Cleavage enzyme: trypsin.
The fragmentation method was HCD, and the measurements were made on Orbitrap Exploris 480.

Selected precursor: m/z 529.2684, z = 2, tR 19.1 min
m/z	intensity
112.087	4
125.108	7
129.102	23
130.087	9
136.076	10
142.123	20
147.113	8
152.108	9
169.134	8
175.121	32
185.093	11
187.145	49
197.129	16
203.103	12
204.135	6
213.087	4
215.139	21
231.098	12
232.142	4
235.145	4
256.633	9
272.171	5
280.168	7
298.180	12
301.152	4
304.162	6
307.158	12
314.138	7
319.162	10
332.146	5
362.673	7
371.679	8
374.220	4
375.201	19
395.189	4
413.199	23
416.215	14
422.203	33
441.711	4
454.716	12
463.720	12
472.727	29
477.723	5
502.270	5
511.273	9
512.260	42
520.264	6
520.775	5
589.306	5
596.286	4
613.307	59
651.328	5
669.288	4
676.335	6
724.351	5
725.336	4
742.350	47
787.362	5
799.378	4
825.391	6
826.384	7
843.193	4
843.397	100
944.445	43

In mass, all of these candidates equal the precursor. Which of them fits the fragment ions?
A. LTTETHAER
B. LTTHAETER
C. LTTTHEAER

Final answer: A, LTTETHAER. Count of matched b and y ions: 14 for A, 9 for B and 10 for C.

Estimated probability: 99%
Explained peaks:
y(1) 175.121
y(2) 304.162
y(3) 375.201
y(4) 512.260
y(4)²⁺ 256.633
y(5) 613.307
y(5)²⁺ 307.158
y(6) 742.350
y(6)²⁺ 371.679
y(7) 843.397
y(7)²⁺ 422.203
y(8) 944.445
y(8)²⁺ 472.727
b(2) 215.139
y(5)-NH3 596.286
y(6)-H2O²⁺ 362.673
y(7)-H2O 825.391
y(7)-H2O²⁺ 413.199
y(8)-H2O²⁺ 463.720
b(2)-H2O 197.129
b(3)-H2O 298.180
a(2) 187.145
parent-H2O²⁺ 520.264
internal TT-H2O 185.093
internal TT 203.103
internal TE-H2O 213.087
internal TE 231.098
internal TTE-H2O 314.138
internal TTE 332.146
imm R-NH3 112.087